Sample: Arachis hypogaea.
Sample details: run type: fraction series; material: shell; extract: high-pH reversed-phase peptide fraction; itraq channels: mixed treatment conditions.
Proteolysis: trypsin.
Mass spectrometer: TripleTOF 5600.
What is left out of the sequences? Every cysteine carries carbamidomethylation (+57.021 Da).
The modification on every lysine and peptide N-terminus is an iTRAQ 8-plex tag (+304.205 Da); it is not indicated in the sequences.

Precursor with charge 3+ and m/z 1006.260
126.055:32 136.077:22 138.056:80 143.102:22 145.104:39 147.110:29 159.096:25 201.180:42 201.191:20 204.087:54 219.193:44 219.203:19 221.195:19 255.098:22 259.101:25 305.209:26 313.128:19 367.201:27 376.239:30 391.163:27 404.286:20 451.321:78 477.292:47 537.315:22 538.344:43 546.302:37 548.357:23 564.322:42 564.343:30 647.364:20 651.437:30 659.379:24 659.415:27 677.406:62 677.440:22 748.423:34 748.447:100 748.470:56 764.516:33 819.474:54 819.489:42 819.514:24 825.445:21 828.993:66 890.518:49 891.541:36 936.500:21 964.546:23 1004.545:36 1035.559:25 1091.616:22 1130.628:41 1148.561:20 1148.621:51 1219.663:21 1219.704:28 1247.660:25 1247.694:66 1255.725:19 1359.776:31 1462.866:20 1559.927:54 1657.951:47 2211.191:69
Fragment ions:
m/z 451.32: y1
m/z 538.34: y2
m/z 651.44: y3
m/z 764.52: y4
m/z 1462.87: y11
m/z 1559.93: y12
m/z 828.99: y13++
m/z 477.29: b2
m/z 564.32: b3
m/z 677.41: b4
m/z 748.45: b5
m/z 819.49: b6
m/z 890.52: b7
m/z 1091.62: b9
m/z 1148.62: b10
m/z 1247.69: b11
m/z 659.42: b4-H2O
m/z 1130.63: b10-H2O
m/z 259.10: internal NSG
m/z 305.21: tag ion
Candidate: TASLAAANSGVLPPPTATLSQLISK
Conf.: firm
Could also be: none
PTMs: only the fixed ones | Chemical formula: C120[13C]14H230N34[15N]2O41 | Calculated mass: 3015.7430 Da | Explained intensity: 40% | Cleavages seen: 16 of 24 | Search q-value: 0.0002 | Neutral mass: 3015.758 Da